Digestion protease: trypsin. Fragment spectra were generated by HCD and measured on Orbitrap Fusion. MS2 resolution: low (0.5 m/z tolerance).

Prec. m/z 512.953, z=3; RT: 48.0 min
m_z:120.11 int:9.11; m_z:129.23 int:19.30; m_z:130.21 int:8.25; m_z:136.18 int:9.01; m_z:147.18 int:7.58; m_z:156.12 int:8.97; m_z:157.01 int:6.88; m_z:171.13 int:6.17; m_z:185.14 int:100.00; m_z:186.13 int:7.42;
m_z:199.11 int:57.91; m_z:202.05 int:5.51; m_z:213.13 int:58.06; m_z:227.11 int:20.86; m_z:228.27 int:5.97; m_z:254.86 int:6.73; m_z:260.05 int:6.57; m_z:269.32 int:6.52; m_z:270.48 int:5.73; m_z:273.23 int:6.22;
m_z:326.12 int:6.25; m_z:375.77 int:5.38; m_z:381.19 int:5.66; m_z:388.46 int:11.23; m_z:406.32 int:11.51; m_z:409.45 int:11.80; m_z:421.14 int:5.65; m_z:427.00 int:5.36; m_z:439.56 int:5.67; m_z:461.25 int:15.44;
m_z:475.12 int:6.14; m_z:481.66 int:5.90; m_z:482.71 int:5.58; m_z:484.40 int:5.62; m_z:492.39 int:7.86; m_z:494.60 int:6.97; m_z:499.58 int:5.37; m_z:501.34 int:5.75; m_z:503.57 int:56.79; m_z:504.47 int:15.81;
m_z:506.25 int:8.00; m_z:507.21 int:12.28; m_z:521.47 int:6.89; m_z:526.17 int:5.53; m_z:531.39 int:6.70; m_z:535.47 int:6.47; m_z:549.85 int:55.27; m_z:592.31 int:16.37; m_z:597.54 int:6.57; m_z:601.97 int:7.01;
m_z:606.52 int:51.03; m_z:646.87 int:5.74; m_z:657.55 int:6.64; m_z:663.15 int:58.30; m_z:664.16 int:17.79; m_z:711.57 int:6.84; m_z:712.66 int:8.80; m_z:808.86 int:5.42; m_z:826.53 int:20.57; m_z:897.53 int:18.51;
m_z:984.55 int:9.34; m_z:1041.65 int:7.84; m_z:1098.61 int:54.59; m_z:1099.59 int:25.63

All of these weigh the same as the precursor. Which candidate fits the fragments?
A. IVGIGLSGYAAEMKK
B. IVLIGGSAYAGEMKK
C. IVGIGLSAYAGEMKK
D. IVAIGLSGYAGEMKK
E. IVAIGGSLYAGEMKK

Final answer: B, IVLIGGSAYAGEMKK. Matched fragment ions of the b and y series: 12 for A, 19 for B, 13 for C, 9 for D and 9 for E.

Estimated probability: 99%
Annotated peaks:
mz,ion
129.23,y1-H2O or y2-H2O++
136.18,imm(Y)
147.18,y1
185.14,a2
213.13,b2
406.32,y3
507.21,prec-H2O+++
521.47,y10++
549.85,y11++
592.31,y5
606.52,y12++
663.15,y13++
711.57,b8
712.66,y14++
826.53,y7
897.53,y8
984.55,y9
1041.65,y10
1098.61,y11
1099.59,y11 iso1